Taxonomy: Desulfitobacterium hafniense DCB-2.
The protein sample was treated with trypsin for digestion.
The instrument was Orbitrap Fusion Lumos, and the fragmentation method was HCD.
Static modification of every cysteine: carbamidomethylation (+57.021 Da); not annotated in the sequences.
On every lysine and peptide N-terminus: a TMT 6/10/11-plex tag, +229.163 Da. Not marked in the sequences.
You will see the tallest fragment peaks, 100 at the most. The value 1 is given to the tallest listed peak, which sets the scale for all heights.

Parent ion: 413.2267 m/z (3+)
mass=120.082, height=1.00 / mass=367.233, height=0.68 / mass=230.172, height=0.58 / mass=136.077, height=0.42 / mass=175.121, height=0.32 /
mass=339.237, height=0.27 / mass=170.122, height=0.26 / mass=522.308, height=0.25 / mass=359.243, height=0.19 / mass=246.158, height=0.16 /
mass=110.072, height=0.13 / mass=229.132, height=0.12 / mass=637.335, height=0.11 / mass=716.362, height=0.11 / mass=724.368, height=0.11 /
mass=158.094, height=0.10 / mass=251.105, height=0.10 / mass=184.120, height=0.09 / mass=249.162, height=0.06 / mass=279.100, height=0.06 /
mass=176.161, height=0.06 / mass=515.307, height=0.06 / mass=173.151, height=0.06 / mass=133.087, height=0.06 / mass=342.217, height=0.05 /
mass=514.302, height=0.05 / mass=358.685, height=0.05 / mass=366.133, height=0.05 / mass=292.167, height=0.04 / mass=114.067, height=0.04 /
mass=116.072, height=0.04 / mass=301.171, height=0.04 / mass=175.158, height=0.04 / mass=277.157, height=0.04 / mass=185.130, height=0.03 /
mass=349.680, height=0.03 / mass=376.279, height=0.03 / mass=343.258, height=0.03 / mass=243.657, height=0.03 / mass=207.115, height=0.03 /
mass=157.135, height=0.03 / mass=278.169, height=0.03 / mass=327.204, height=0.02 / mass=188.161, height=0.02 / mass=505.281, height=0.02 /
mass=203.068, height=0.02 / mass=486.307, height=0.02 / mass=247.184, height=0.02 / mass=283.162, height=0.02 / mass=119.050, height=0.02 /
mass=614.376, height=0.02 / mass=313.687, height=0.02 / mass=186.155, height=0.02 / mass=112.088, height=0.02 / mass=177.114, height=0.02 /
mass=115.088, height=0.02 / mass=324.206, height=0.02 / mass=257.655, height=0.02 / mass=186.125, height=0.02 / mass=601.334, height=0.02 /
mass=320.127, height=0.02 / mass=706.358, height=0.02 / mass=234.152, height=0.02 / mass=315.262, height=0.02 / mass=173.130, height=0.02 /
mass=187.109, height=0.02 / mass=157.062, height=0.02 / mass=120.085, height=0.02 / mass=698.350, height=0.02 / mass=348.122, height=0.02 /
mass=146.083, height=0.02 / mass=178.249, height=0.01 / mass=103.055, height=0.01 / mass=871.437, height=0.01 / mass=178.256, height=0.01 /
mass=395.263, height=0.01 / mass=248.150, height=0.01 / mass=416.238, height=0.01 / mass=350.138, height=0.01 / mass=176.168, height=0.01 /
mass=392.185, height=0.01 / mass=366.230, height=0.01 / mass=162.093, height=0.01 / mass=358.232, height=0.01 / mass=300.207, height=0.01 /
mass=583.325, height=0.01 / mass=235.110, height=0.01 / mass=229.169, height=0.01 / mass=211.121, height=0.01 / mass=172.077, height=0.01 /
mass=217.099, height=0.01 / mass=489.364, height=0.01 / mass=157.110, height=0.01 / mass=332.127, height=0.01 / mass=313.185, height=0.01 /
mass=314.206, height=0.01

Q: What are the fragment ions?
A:
m/z 175.121: y1 +R
m/z 246.158: y2 +A
m/z 359.243: y3 +L
m/z 522.308: y4 +Y
m/z 637.335: y5 +D
m/z 724.368: y6 +S
m/z 871.437: y7 +F
m/z 367.233: b1 +H
m/z 184.120: b1++
m/z 514.302: b2 +F
m/z 257.655: b2++
m/z 601.334: b3 +S
m/z 301.171: b3++
m/z 716.362: b4 +D
m/z 358.685: b4++
m/z 157.110: y1-H2O
m/z 158.094: y1-NH3
m/z 229.132: y2-NH3
m/z 342.217: y3-NH3
m/z 505.281: y4-NH3
m/z 706.358: y6-H2O
m/z 583.325: b3-H2O
m/z 292.167: b3-H2O++
m/z 698.350: b4-H2O
m/z 349.680: b4-H2O++
m/z 339.237: a1
m/z 486.307: a2
m/z 157.135: internal LA-CO
m/z 185.130: internal LA
m/z 203.068: internal SD
m/z 207.115: internal FS-CO
m/z 217.099: internal FS-H2O
m/z 235.110: internal FS
m/z 249.162: internal YL-CO
m/z 251.105: internal DY-CO
m/z 277.157: internal YL
m/z 279.100: internal DY
m/z 332.127: internal FSD-H2O
m/z 348.122: internal SDY-H2O
m/z 350.138: internal FSD
m/z 366.133: internal SDY
m/z 392.185: internal DYL
m/z 110.072: imm. H
m/z 112.088: imm. R-NH3
m/z 120.082: imm. F
m/z 136.077: imm. Y
m/z 230.172: whole tag

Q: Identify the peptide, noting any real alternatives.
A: HFSDYLAR
Match confidence: high, 99%

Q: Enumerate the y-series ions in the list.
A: y1, y2, y3, y4, y5, y6 and y7.

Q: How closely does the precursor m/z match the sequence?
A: With a calculated m/z of 413.2224, the error comes to +10.4 ppm.